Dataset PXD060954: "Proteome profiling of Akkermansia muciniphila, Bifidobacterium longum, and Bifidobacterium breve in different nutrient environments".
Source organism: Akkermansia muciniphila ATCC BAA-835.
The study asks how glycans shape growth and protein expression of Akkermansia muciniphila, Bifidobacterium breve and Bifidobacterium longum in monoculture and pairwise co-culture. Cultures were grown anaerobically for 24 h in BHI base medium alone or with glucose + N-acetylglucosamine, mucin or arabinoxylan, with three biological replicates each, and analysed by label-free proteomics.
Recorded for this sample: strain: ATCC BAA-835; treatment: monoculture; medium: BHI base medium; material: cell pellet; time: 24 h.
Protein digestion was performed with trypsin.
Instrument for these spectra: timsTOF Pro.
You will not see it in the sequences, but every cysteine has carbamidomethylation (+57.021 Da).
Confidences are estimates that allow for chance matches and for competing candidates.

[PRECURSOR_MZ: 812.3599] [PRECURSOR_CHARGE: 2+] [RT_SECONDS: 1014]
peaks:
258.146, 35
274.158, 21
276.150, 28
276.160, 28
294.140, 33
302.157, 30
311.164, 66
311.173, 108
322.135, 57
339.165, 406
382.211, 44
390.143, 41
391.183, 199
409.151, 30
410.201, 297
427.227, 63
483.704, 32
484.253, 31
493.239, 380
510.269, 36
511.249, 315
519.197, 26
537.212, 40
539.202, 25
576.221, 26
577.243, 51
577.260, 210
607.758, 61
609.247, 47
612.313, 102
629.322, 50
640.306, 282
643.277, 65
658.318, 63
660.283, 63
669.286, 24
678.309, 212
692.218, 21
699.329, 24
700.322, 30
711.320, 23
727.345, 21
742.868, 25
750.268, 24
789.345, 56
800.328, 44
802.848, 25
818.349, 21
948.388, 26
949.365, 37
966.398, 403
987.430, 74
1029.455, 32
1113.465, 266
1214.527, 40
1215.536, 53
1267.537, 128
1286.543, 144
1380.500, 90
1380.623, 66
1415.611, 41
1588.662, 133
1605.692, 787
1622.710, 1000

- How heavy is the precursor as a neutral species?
  Computed: 1622.705 Da. Method: (m/z − 1.00728) × 2.

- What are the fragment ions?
  y2 +EK = 276.16, y3 +D = 391.18, y4 +W = 577.26, y5 +T = 678.31, y7 +CQ = 966.40, y7(2+) = 483.70, y8 +F = 1113.47, y9 +T = 1214.53, y9(2+) = 607.76, y10(2+) +A = 643.28, b3 +[Gln->pyro-Glu]-QNL = 339.17, b4 +A = 410.20, b5 +T = 511.25, b6 +F = 658.32, b7 +C = 818.35, y2-18 = 258.15, y6-17 = 789.35, y7-18 = 948.39, y7-17 = 949.37, y10-18 = 1267.54, y11-18 = 1380.62, b3-17 = 322.14, b5-18 = 493.24, b6-18 = 640.31, b7-18 = 800.33, b9-18 = 1029.46, b10-18 = 1215.54, a3 = 311.17, a4 = 382.21, CQT internal = 390.14, TFC internal = 409.15, TFCQ internal = 537.21, CQTW internal = 576.22

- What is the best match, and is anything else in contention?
    [Gln->pyro-Glu]-QNLATFCQTWDEK (99%)

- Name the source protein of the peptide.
  Glutamate decarboxylase (Amuc_0372, B2UN99), residues 58 to 70.

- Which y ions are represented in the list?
  y2, y3, y4, y5, y7, y8, y9 and y10.

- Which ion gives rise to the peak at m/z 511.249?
  What appears at m/z 511.249 is b5, namely the first 5 residues (QNLAT), charge 1+.